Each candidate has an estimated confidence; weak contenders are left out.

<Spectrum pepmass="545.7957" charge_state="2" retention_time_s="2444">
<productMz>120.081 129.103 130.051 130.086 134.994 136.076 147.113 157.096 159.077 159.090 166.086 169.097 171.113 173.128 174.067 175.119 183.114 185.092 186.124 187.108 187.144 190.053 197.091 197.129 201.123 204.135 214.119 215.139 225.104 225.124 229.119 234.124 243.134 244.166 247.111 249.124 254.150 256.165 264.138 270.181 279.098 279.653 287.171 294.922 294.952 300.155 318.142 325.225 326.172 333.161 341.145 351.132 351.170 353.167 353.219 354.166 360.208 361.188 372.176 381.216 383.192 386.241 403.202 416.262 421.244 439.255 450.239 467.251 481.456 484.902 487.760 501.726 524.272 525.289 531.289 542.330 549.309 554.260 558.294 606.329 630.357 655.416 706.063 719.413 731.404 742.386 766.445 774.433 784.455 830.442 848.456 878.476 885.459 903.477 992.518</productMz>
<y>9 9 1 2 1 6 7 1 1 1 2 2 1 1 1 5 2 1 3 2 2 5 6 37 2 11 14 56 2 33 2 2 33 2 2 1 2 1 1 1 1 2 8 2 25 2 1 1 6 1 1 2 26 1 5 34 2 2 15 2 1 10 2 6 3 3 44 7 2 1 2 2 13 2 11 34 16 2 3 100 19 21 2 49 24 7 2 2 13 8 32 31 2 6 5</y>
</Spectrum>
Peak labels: y1-H2O 129.10 | y1-NH3 130.09 | y1 147.11 | internal-GV 157.10 | internal-LG 171.11 | y2-H2O 186.12 | y2-NH3 187.11 | y2 204.14 | a2 215.14 | b2-H2O 225.12 | b2 243.13 | internal-VM[Oxidation] 247.11 | internal-GVV 256.17 | internal-LGV 270.18 | y3-CH4SO 287.17 | internal-ELG 300.16 | y3-H2O 333.16 | y3 351.17 | b3-H2O 354.17 | y7^2 360.21 | b3 372.18 | y4-CH4SO 386.24 | internal-GVVM[Oxidation] 403.20 | y4 450.24 | b4-H2O 467.25 | b5-H2O 524.27 | y6-CH4SO 542.33 | y5 549.31 | y6 606.33 | y7-CH4SO 655.42 | y7 719.41 | y8-CH4SO 784.46 | y8-H2O 830.44 | y8 848.46
Candidate sequences:
1) ELELGVVM[Oxidation]GK - 0.99
PTMs: oxidation on M8
Molecular formula: C47H83N11O16S
Mass error: +2.6 ppm
Bonds covered: 8 of 9
Neutral mass: 1089.577 Da
Residues the ladder does not order: E1-L2

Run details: organism=Homo sapiens. Fragmentation type: HCD.